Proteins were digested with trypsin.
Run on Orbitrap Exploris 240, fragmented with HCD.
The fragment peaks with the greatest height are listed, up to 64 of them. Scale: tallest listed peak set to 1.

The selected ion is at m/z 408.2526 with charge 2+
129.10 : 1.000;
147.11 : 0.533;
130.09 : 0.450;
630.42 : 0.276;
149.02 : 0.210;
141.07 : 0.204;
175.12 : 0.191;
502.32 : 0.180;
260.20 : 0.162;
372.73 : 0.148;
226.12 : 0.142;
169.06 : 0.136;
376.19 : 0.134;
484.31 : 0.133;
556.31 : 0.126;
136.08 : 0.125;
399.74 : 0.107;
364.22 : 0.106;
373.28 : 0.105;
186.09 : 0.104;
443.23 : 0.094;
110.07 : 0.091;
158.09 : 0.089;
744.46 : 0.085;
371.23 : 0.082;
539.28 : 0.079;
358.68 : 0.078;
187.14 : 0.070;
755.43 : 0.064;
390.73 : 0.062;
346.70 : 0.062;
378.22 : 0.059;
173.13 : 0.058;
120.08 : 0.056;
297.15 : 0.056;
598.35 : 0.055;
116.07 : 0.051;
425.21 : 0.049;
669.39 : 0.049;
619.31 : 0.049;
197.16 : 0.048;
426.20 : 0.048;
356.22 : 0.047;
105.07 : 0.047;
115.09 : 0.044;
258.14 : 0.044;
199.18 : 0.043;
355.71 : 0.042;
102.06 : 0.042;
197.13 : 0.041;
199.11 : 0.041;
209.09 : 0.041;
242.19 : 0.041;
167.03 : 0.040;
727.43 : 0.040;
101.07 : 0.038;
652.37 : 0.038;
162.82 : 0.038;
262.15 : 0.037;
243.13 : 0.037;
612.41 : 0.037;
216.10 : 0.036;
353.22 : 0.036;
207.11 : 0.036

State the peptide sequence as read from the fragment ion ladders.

The precursor m/z of 408.2526 at charge 2+ translates to a neutral mass of 814.491 Da.

We read the y series from the C-terminus, starting from water plus a proton (19.018):
y1 147.11: +128.09 = K
y2 260.20: +113.09 = L/I
y3 373.28: +113.08 = L/I
y4 502.32: +129.04 = E
y5 630.42: +128.10 = K
y6 744.46: +114.04 = N
The gap from the last y ion to the whole peptide (MH+) is 71.04, which corresponds to A

b series, N-terminal end first, starting from the mass of a proton (1.007):
b2 186.09: +185.08 = possibly A + N, or G + Q
b4 443.23: +257.14 = possibly E + K, or R + T
b5 556.31: +113.08 = L/I
b6 669.39: +113.08 = L/I
From the end of the b ladder to the whole peptide (MH+, less water): 128.10 = K

Match: ANKELLK, calculated mass 814.491 Da. The ladders do not distinguish L from I.

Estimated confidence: near certain, 99%
Identified fragments:
102.06 → imm E
129.10 → y1-H2O+
130.09 → y1-NH3+
147.11 → y1+
158.09 → a2+
169.06 → b2-NH3+
186.09 → b2+
242.19 → y2-H2O+
243.13 → internal EL
258.14 → internal KE
260.20 → y2+
297.15 → b3-NH3+
353.22 → internal KEL-H2O
364.22 → y6-NH3++
371.23 → internal KEL
372.73 → y6++
373.28 → y3+
399.74 → p-NH3++
425.21 → b4-H2O+
426.20 → b4-NH3+
443.23 → b4+
484.31 → y4-H2O+
502.32 → y4+
539.28 → b5-NH3+
556.31 → b5+
612.41 → y5-H2O+
630.42 → y5+
652.37 → b6-NH3+
669.39 → b6+
727.43 → y6-NH3+
744.46 → y6+